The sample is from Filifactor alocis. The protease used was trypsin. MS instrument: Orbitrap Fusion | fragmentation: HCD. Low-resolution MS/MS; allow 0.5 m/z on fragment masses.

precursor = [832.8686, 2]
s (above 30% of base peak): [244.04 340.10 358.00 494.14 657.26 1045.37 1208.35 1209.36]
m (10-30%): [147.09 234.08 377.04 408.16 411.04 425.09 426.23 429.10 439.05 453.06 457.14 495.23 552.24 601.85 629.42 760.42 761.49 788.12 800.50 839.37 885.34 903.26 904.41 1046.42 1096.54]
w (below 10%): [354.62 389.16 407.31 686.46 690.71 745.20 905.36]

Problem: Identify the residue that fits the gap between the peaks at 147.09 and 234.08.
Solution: The peaks are 86.99 apart, matching serine (S) with residue mass 87.03.

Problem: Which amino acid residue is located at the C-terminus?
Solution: It is lysine (K).

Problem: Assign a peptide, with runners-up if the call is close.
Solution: {"ENNVYC(+57.02)EVYPYSK": "firm"}

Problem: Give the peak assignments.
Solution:
- y1, 147.09
- y2, 234.08
- b2, 244.04
- b3-H2O, 340.10
- b3, 358.00
- a4, 429.10
- b4-H2O, 439.05
- b4, 457.14
- y4, 494.14
- y4 isotope, 495.23
- y5, 657.26
- y7, 885.34
- y8, 1045.37
- y8 isotope, 1046.42
- y9, 1208.35
- y9 isotope, 1209.36

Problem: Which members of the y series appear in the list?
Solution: y1, y2, y4, y5, y7, y8 and y9.